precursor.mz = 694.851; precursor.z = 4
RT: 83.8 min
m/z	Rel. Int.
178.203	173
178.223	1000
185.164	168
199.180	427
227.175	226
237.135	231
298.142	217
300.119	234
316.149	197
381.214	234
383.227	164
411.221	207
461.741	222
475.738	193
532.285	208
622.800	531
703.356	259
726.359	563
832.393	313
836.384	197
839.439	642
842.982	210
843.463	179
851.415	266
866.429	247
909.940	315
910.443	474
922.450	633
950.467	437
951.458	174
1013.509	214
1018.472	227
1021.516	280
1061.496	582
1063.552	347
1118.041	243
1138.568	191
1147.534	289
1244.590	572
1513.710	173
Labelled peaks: 381.214 y3; 866.429 y6; 1013.509 y7; 1513.710 y12; 909.940 y15++; 1061.496 y18++; 1118.041 y19++; 316.149 b3; 298.142 b3-H2O; 411.221 b4-H2O; 910.443 y15++ 13C
First choice: ESVLIISTDPAHNISDAFDQK[GG]FSK
Assignment confidence: 0.85
Alternatives: something else, probability 0.15
Modifications: a diglycine remnant of ubiquitin on K21 | Formula: C122H190N32O42 | Calculated monoisotopic mass: 2775.3715 Da | Explained intensity: 25% | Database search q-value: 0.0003 | Organism: Homo sapiens

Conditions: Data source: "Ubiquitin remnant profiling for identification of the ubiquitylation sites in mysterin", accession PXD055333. organism=Homo sapiens. Experimental condition: strain: HEK293T; material: cells; genotype: mysterin RZ finger mutant (H4509A) overexpression; extract: K-ε-GG ubiquitin remnant peptide enrichment. Digestion protease: trypsin. Acquisition details: instrument Orbitrap Fusion Lumos, fragmentation HCD.